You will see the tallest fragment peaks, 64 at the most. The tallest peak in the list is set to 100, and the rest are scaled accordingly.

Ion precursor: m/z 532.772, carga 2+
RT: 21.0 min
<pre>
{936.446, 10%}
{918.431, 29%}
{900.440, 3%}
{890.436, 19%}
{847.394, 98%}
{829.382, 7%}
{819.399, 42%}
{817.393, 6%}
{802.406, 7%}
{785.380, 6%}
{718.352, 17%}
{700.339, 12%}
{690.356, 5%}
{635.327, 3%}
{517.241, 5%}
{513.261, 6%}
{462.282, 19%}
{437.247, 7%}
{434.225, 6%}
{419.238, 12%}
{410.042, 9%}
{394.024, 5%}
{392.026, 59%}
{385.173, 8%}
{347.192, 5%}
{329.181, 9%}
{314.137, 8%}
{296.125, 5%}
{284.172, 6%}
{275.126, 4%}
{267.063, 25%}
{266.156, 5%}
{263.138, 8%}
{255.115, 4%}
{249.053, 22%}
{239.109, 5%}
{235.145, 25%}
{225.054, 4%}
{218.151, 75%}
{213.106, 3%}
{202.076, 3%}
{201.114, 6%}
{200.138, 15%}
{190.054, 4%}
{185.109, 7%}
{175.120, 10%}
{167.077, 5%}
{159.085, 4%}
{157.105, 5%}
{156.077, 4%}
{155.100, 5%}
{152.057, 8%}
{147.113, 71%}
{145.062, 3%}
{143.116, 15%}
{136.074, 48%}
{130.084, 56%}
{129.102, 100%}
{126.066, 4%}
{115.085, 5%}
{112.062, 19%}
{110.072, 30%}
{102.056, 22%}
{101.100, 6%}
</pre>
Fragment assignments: {"147.113": "y1", "218.151": "y2", "347.192": "y3", "434.225": "y4", "802.406": "y7", "263.138": "b2", "419.238": "b3", "718.352": "b6", "847.394": "b7", "918.431": "b8", "129.102": "y1-H2O", "130.084": "y1-NH3", "200.138": "y2-H2O", "329.181": "y3-H2O", "513.261": "y5-H2O", "785.380": "y7-NH3", "517.241": "b4-NH3", "700.339": "b6-H2O", "829.382": "b7-H2O", "235.145": "a2", "690.356": "a6", "819.399": "a7", "890.436": "a8", "296.125": "int(PSE-H2O)", "314.137": "int(PSE)", "385.173": "int(PSEA)", "102.056": "immonium E", "136.074": "immonium Y"}
Peptide matches:
#1 YVRDPSEAK (prob. 0.99)
Mods: none; Explained intensity: 68%; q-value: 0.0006; From protein: HD/PDEase domain-containing protein (KY290_015764, A0ABQ7VTK2); Residues: 81-89; Species: Solanum tuberosum; Neutral mass: 1063.529 Da

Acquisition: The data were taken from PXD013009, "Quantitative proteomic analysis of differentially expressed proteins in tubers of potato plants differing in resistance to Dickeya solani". The sample originates from Solanum tuberosum. Conditions of this sample: material: tuber tissue. The sample was digested using trypsin. MS/MS acquired on Q Exactive.